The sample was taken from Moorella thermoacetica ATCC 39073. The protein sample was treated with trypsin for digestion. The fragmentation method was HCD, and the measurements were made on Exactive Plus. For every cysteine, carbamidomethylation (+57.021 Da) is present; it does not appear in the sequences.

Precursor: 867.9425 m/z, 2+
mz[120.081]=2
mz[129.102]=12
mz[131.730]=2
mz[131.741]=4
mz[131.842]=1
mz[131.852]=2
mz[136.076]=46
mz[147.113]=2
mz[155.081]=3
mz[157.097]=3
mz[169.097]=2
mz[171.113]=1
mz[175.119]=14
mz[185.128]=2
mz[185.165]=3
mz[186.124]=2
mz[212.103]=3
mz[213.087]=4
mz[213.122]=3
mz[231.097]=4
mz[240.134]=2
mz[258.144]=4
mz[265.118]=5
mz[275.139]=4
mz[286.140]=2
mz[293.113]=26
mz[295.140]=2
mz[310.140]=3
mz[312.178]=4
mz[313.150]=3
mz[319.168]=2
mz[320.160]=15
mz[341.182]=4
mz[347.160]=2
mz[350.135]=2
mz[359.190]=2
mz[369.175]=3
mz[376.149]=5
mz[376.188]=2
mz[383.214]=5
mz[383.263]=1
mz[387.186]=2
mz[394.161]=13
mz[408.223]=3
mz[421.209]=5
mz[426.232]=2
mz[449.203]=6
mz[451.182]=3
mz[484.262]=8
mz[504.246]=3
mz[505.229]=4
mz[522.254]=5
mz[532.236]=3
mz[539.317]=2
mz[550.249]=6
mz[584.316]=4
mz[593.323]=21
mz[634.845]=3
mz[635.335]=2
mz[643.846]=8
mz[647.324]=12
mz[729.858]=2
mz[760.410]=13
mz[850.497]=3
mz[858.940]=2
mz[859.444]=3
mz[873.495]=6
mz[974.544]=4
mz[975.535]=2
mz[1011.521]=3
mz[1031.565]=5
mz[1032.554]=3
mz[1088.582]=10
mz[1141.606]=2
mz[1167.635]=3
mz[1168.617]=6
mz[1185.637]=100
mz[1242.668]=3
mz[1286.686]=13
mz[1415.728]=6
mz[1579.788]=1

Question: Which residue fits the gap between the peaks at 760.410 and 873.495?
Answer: Taking the difference yields 113.085, in agreement with leucine or isoleucine (L/I), residue mass 113.084.

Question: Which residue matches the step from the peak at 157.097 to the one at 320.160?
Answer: The match is tyrosine (Y): gap 163.063, residue mass 163.063.

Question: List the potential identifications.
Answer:
1. GVYETPGGTILYTAHR | very strong, 99%

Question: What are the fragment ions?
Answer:
mz,ion
129.102,a2
136.076,imm Y
155.081,int. PG
157.097,b2
175.119,y1
212.103,int. PGG
213.087,int. ET-H2O
231.097,int. ET
265.118,int. YT
293.113,int. YE
312.178,y2
313.150,int. TPGG
320.160,b3
376.149,int. YET-H2O
383.214,y3
394.161,int. YET
421.209,a4
426.232,int. PGGTI
449.203,b4
484.262,y4
522.254,a5
532.236,b5-H2O
539.317,int. PGGTIL
550.249,b5
584.316,y11-H2O++
593.323,y11++
634.845,y12-H2O++
635.335,y12-NH3++
643.846,y12++
647.324,y5
760.410,y6
858.940,p-H2O++
859.444,p-H2O++ M+1
873.495,y7
974.544,y8
1031.565,y9
1167.635,y11-H2O
1168.617,y11-NH3
1185.637,y11
1286.686,y12
1415.728,y13

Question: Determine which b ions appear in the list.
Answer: b2, b3, b4 and b5.